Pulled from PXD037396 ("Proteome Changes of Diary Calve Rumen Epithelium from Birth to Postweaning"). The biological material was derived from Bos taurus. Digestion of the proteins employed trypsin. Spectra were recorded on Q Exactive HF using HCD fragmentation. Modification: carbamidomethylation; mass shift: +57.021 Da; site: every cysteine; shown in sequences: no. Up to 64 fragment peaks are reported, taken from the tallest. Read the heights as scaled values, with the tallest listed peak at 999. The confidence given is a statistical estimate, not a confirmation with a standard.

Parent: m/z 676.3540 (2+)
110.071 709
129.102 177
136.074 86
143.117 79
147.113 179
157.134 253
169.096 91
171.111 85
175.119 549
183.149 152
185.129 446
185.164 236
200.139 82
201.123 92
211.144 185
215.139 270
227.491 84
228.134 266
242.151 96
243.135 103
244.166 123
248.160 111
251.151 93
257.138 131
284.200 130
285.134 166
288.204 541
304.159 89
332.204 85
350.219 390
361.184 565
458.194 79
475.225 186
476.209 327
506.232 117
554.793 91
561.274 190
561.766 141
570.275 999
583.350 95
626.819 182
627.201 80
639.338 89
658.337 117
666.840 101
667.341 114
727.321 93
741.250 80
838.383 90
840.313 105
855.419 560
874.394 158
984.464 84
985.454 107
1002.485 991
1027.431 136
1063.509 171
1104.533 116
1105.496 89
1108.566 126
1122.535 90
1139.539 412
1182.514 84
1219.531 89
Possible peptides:
1) VLHFSEIAANTK, carrying a sodium ion in place of a proton (+21.982 Da) at an undetermined site, 0.90
Precursor neutral mass: 1350.693 Da
Peaks accounted for: y1 at 147.113; y2 at 248.160; y8 at 855.419; y9 at 1002.485; y10 at 1139.539; y10^2+ at 570.275; y11^2+ at 626.819; b3 at 350.219; b10 at 1104.533; y1-18 at 129.102; y8-17 at 838.383; y9-18 at 984.464; y9-17 at 985.454; y10-18^2+ at 561.274; y10-17^2+ at 561.766; b3-18 at 332.204; a2 at 185.164; p-18^2+ at 667.341; IA-28 internal at 157.134; IA internal at 185.129; LH internal at 251.151; HF-28 internal at 257.138; HF internal at 285.134; Imm-H at 110.071